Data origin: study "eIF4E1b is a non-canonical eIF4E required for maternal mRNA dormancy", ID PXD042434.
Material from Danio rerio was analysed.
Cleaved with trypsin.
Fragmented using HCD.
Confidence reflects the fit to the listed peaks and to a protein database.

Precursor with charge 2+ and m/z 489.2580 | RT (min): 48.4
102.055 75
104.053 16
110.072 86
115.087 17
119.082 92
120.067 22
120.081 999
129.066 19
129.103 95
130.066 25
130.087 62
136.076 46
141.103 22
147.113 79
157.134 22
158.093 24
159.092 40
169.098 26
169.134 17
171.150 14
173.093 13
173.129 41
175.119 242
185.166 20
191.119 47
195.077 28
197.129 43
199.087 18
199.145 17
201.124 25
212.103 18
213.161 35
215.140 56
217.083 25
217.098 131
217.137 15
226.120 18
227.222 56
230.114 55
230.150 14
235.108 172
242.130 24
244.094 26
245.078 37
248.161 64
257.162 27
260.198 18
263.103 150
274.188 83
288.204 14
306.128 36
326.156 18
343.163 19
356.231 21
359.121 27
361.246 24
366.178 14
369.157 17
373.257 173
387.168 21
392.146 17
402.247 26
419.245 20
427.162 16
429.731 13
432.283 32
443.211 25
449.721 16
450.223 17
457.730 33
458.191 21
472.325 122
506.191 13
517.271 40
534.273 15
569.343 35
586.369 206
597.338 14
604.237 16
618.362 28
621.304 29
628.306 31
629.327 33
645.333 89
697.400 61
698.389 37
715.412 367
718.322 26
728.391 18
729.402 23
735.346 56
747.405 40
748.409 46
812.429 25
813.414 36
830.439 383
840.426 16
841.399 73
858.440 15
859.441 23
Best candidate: FDENVVVR (confidence 99%)
Error: +3.7 ppm
Matched intensity: 59%
Backbone bonds with an ion: 7 of 7
Precursor neutral mass: 976.501 Da
Residues whose order the peaks leave open: none
Peak assignments:
E immonium	102.055
F immonium	120.081
y1-NH3	158.093
internal-VV-CO	171.150
y1	175.119
internal-VV	199.145
internal-DE-CO	217.083
a2	235.108
internal-EN	244.094
internal-DE	245.078
y2-NH3	257.162
b2	263.103
y2	274.188
internal-ENV	343.163
y3-NH3	356.231
internal-DEN	359.121
y3	373.257
b3	392.146
internal-DENV	458.191
y4	472.325
b4	506.191
y5-NH3	569.343
y5	586.369
y6-H2O	697.400
y6-NH3	698.389
y6	715.412
y7-H2O	812.429
y7-NH3	813.414
y7	830.439